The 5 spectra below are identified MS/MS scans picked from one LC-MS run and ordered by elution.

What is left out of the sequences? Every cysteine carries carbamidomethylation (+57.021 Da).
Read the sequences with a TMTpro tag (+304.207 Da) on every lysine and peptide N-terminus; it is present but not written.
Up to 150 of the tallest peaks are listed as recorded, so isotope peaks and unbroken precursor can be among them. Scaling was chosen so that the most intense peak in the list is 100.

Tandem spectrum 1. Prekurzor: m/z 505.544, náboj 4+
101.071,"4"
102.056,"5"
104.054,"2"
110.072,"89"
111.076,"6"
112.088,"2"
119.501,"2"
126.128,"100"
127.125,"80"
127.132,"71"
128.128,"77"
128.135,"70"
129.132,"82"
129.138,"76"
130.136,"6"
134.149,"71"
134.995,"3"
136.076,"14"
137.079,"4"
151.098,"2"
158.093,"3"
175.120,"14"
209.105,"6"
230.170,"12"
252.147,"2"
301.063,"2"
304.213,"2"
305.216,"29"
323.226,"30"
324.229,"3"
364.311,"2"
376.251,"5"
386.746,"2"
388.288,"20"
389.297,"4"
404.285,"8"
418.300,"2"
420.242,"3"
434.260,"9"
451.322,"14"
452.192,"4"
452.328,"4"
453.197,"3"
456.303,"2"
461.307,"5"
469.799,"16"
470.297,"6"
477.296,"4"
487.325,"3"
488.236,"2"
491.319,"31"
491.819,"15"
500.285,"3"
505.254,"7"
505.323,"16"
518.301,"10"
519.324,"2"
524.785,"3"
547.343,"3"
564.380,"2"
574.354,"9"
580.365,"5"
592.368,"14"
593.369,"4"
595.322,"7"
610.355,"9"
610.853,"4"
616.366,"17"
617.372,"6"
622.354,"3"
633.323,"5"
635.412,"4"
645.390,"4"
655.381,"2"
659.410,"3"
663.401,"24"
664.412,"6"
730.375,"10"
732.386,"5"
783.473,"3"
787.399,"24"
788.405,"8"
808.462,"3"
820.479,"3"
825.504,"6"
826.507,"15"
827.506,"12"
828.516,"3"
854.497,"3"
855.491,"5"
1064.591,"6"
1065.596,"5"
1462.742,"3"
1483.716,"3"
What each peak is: imm E at 102.056, imm H at 110.072, imm H iso1 at 111.076, imm R-17 at 112.088, reporter ion at 126.128, reporter ion at 127.125, reporter ion at 127.132, reporter ion at 128.128, reporter ion at 128.135, reporter ion at 129.132, reporter ion at 129.138, reporter ion at 130.136, reporter ion at 134.149, y1-17 at 158.093, y1 at 175.120, intact tag at 305.216, b1 at 404.285, b2-18 at 487.325, y4-18 at 500.285, y4 at 518.301, b3-18 at 574.354, b3 at 592.368, b3 iso1 at 593.369, y8^2 at 610.355, y8^2 iso1 at 610.853, y5 at 633.323, a4 at 635.412, b7^2 at 645.390, b4 at 663.401, y6 at 730.375, y7 at 787.399, y7 iso1 at 788.405
Peptide call: VTSAHKGPDETLR - confident, 99%

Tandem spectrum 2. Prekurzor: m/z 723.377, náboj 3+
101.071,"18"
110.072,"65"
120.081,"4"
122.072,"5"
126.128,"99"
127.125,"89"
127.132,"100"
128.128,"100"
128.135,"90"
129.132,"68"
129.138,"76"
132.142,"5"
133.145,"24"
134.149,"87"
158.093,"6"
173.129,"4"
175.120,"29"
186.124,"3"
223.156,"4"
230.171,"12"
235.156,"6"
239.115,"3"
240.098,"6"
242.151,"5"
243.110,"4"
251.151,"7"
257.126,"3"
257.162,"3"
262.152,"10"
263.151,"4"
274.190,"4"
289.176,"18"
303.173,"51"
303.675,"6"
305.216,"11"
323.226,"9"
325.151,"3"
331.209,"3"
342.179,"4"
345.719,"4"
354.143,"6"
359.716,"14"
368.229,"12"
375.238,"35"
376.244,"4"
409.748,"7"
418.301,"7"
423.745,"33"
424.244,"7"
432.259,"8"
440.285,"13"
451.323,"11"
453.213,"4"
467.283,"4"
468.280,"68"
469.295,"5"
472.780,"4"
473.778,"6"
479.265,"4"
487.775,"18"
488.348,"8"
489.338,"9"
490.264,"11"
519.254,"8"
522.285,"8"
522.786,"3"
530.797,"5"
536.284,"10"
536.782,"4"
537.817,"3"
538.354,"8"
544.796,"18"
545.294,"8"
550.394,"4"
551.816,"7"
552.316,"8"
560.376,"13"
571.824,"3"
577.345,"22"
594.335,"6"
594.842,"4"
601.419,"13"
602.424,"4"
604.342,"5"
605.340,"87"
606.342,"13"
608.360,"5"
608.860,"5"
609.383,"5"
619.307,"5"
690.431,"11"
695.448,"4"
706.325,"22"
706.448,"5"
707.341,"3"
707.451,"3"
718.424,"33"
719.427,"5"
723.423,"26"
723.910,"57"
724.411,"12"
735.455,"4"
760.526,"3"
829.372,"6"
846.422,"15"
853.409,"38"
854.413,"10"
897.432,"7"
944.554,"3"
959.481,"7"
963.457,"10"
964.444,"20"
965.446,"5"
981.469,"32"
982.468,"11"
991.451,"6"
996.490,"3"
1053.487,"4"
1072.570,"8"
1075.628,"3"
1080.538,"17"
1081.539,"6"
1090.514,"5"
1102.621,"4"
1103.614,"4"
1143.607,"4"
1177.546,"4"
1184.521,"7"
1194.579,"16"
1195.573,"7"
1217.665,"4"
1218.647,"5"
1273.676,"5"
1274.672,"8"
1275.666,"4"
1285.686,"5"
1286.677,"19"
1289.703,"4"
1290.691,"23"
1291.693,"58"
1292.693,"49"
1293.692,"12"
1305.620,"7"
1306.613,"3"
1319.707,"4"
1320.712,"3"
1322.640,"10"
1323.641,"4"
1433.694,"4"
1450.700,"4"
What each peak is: imm Q at 101.071, imm H at 110.072, imm F at 120.081, reporter ion at 126.128, reporter ion at 127.125, reporter ion at 127.132, reporter ion at 128.128, reporter ion at 128.135, reporter ion at 129.132, reporter ion at 129.138, reporter ion at 132.142, reporter ion at 133.145, reporter ion at 134.149, y1-17 at 158.093, y1 at 175.120, HL-28 internal at 223.156, LQ internal at 242.151, QN internal at 243.110, HL internal at 251.151, QQ internal at 257.126, y2-17 at 257.162, y2 at 274.190, b2^2 at 303.173, b2^2 iso1 at 303.675, intact tag at 305.216, QNV internal at 342.179, b3^2 at 359.716, y3 at 375.238, y3 iso1 at 376.244, b4^2 at 423.745, b4^2 iso1 at 424.244, a1 at 440.285, b1 at 468.280, b5-17^2 at 479.265, b5^2 at 487.775, y4 at 490.264, b6-17^2 at 536.284, b6-17^2 iso1 at 536.782, b6^2 at 544.796, b6^2 iso1 at 545.294, a2 at 577.345, b7^2 at 594.335, b2 at 605.340, b2 iso1 at 606.342, y5 at 619.307, a3 at 690.431, b3 at 718.424, b3 iso1 at 719.427, y7 at 853.409, y7 iso1 at 854.413, y8-18 at 963.457, y8-17 at 964.444, y8-17 iso1 at 965.446, y8 at 981.469, y8 iso1 at 982.468, y9 at 1080.538, y9 iso1 at 1081.539, y10-17 at 1177.546, y10 at 1194.579, y10 iso1 at 1195.573, y11-17 at 1305.620, y11-17 iso1 at 1306.613, y11 at 1322.640, y11 iso1 at 1323.641, y12 at 1450.700
Peptide call: YHLQQNVQFSEDTVR - confident, 99%

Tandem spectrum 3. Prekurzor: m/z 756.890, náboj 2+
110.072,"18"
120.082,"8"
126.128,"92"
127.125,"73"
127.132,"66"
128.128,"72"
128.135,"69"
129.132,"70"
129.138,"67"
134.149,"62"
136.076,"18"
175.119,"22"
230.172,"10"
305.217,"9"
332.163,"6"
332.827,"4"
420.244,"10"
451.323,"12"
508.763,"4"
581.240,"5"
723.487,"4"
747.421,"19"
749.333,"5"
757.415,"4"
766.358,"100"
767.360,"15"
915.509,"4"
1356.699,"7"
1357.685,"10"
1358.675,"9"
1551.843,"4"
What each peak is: reporter ion at 126.128, reporter ion at 127.125, reporter ion at 127.132, reporter ion at 128.128, reporter ion at 128.135, reporter ion at 129.132, reporter ion at 129.138, reporter ion at 134.149, imm Y at 136.076, y1 at 175.119, intact tag at 305.217, PAY internal at 332.163, b1 at 420.244, y4-17 at 581.240, b4 at 747.421, y6-17 at 749.333, y6 at 766.358, y6 iso1 at 767.360, b6 at 915.509
Peptide call: DVLDPAYMER - fairly confident, 90%

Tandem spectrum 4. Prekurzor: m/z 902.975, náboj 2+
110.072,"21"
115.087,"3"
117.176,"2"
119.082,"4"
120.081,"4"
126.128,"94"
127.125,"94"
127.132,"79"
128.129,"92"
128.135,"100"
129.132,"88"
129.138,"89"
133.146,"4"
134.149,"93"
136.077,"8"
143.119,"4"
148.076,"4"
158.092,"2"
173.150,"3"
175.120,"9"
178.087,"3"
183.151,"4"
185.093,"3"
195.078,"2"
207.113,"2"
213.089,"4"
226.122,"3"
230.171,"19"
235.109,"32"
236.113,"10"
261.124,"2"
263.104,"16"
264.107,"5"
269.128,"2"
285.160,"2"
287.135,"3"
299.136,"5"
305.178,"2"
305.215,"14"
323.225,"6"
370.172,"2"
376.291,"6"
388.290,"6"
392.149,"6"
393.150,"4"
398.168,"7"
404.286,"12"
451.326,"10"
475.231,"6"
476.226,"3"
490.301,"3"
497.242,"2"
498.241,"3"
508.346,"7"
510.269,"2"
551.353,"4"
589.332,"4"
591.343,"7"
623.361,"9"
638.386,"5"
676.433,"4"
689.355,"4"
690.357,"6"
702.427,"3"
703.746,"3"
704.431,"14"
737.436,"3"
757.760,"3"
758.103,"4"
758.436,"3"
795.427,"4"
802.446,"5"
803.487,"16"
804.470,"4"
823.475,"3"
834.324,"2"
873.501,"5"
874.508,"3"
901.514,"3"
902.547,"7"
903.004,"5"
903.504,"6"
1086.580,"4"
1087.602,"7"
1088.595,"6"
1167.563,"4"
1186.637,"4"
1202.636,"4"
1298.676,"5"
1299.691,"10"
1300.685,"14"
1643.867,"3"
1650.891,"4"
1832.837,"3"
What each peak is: imm F at 120.081, reporter ion at 126.128, reporter ion at 127.125, reporter ion at 127.132, reporter ion at 128.129, reporter ion at 128.135, reporter ion at 129.132, reporter ion at 129.138, reporter ion at 133.146, reporter ion at 134.149, intact tag at 305.215, a1 at 376.291, b1 at 404.286, y1 at 451.326, y2 at 508.346, b2 at 551.353, y3 at 623.361, b3 at 638.386, y5 at 795.427, y8 at 1167.563
Peptide call: VFSWGEGDDGK - fairly confident, 90%

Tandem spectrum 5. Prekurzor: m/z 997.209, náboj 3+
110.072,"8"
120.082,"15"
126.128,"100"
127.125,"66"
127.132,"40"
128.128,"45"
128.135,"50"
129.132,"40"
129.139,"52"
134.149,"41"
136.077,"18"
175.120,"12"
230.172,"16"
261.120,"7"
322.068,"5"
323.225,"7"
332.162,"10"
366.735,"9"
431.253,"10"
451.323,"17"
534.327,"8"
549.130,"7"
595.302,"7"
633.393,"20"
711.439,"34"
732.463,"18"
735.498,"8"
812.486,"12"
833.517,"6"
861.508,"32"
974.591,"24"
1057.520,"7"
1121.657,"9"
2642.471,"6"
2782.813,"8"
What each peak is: imm H at 110.072, imm F at 120.082, reporter ion at 126.128, reporter ion at 127.125, reporter ion at 127.132, reporter ion at 128.128, reporter ion at 128.135, reporter ion at 129.132, reporter ion at 129.139, reporter ion at 134.149, imm Y at 136.077, PYA internal at 332.162, y1 at 451.323, b3 at 534.327, b4 at 633.393, y3 at 711.439, b5 at 732.463, y4 at 812.486, a6 at 833.517, b6 at 861.508, b7 at 974.591, b8 at 1121.657
Peptide call: GATVVELFPYAVNPDHYTPYK - fairly confident, 90%

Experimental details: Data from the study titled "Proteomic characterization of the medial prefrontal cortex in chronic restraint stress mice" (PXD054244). Biological source: Mus musculus. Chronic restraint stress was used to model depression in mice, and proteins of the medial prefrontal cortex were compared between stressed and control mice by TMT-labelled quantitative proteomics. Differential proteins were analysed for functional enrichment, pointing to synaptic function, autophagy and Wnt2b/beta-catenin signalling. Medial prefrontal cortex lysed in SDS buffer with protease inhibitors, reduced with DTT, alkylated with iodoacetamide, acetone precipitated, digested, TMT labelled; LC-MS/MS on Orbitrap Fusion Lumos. Enzymatic digestion was performed using trypsin. Tandem mass spectra were obtained on Orbitrap Fusion Lumos.